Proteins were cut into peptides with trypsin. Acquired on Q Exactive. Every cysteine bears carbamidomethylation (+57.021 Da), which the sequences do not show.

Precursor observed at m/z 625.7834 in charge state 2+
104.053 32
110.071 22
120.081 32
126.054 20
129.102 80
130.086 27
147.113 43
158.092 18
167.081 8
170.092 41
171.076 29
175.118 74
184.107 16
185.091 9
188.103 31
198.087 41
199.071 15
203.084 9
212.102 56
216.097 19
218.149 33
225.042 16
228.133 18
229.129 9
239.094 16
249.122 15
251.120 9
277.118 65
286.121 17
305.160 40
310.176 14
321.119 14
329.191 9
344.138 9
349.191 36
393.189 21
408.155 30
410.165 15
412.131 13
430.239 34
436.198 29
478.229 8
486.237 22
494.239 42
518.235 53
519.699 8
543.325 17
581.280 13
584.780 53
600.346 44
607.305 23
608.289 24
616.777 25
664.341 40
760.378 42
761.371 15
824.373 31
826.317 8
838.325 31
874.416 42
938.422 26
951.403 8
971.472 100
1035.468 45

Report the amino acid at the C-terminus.
Residue: arginine (R).

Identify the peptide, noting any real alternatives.
QSPNCGLTAM(+15.99)R - firm, 99%

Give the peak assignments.
104.053 [immonium M] | 158.092 [y1-NH3] | 175.118 [y1] | 188.103 [a2] | 198.087 [b2-H2O] | 199.071 [b2-NH3] | 216.097 [b2] | 329.191 [y3-CH4SO] | 393.189 [y3] | 410.165 [b4-NH3] | 430.239 [y4-CH4SO] | 486.237 [y9-CH4SO²⁺] | 494.239 [y4] | 518.235 [y9²⁺] | 543.325 [y5-CH4SO] | 600.346 [y6-CH4SO] | 616.777 [precursor-H2O²⁺] | 664.341 [y6] | 760.378 [y7-CH4SO] | 824.373 [y7] | 874.416 [y8-CH4SO] | 938.422 [y8] | 971.472 [y9-CH4SO] | 1035.468 [y9]

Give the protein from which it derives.
Uncharacterized protein (MEDL_39293, A0A8S3T404), residues 186 to 196.

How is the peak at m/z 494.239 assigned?
Ion y4 is the peak at m/z 494.239: the last 4 residues (TAMR), charge 1+.

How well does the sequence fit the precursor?
The computed m/z is 625.7844; the error is therefore -1.7 ppm.

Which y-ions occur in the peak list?
y1, y3, y4, y6, y7, y8 and y9.